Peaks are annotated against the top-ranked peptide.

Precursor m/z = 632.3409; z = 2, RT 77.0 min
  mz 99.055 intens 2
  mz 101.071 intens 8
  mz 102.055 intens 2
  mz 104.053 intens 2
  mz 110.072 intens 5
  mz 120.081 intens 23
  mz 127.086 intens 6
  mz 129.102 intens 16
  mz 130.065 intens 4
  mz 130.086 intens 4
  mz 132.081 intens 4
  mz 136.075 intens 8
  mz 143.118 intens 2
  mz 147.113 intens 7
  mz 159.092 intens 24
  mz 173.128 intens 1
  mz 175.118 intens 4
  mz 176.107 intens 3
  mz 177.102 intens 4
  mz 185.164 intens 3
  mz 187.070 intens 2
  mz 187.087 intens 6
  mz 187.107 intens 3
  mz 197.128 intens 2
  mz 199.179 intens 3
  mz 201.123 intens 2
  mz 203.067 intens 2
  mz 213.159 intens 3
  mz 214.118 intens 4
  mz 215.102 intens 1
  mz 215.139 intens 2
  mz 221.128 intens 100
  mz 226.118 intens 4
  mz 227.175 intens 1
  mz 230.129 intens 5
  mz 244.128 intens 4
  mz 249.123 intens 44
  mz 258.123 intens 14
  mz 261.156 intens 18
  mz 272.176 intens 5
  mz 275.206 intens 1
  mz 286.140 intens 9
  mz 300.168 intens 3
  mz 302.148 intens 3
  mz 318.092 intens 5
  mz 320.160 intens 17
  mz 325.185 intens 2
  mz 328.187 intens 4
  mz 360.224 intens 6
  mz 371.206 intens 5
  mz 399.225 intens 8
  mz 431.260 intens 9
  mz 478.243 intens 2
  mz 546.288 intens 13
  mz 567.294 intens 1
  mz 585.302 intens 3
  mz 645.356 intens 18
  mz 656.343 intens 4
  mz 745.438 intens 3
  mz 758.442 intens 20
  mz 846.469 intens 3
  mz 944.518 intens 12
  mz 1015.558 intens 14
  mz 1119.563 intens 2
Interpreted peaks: 147.113: y1 +K | 261.156: y2 +N | 360.224: y3 +V | 431.260: y4 +A | 546.288: y5 +D | 645.356: y6 +V | 758.442: y7 +L | 944.518: y8 +W | 1015.558: y9 +A | 249.123: b2 +TF | 320.160: b3 +A | 129.102: y1-H2O | 130.086: y1-NH3 | 244.128: y2-NH3 | 371.206: y7-NH3(2+) | 302.148: b3-H2O | 221.128: a2 | 185.164: int LV-CO | 187.070: int DA | 187.107: int VD-CO | 213.159: int LV | 214.118: int VN | 215.102: int VD | 230.129: int AW-CO | 258.123: int AW | 272.176: int WL-CO | 286.140: int VDA | 300.168: int WL | 328.187: int LVD | 399.225: int LVDA | 120.081: imm. F | 159.092: imm. W
Peptide call: TFAWLVDAVNK - 99%
Calculated mass: 1262.6659 Da
Explained intensity: 80%
Cleavages seen: 9 of 10
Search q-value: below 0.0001
Stretches of unproven order: T1-F2

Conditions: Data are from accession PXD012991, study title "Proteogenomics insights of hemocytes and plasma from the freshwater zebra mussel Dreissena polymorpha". Sample organism: Dreissena polymorpha. Proteogenomic study of zebra mussel hemolymph combining RNA-seq-derived protein databases with shotgun proteomics to discover immune proteins in hemocytes and plasma. Four hemolymph-derived protein samples were analysed. Peptides were generated by digestion with trypsin. MS/MS acquired on Q Exactive.